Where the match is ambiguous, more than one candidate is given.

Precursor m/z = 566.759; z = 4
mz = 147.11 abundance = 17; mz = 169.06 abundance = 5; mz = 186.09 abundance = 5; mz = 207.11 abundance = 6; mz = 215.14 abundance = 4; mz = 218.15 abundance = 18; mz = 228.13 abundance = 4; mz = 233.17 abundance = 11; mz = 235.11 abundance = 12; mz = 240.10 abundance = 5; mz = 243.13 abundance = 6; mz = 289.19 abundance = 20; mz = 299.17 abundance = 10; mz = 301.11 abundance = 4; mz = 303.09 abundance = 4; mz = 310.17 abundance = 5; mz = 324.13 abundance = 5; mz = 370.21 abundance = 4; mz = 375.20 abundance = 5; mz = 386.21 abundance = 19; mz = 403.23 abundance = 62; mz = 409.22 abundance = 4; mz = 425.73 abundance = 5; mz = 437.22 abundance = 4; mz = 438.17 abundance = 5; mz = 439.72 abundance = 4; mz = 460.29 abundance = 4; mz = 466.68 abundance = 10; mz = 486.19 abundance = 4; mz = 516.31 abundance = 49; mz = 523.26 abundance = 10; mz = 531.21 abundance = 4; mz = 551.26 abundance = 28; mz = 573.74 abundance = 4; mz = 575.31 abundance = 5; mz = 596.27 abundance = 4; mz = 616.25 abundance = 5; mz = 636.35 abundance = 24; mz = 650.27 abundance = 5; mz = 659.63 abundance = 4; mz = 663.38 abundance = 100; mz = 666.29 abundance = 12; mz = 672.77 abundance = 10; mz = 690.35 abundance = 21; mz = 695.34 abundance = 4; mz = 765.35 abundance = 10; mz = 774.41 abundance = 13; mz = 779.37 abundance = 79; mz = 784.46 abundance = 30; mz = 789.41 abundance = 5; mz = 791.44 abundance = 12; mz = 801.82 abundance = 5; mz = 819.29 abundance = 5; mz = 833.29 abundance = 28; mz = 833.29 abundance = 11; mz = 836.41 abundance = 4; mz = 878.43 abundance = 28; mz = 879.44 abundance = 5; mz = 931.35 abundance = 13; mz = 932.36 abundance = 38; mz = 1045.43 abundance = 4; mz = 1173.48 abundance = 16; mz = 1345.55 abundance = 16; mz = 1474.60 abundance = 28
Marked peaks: no ion series assigned
Peptide candidates: unknown

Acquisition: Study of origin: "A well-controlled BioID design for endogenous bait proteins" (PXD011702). Sample organism: Homo sapiens. Sample conditions: strain: HCT116; material: cells; treatment: doxorubicin and biotin; dose: doxorubicin 1 µM; biotin 50 µM; time: 24 h; medium: McCoy's 5A with dialyzed FBS; extract: streptavidin enrichment of biotinylated proteins. The sample was digested using trypsin. Source instrument: Q Exactive. Multiply charged fragments may be listed at their singly charged m/z, since the data were charge-deconvoluted.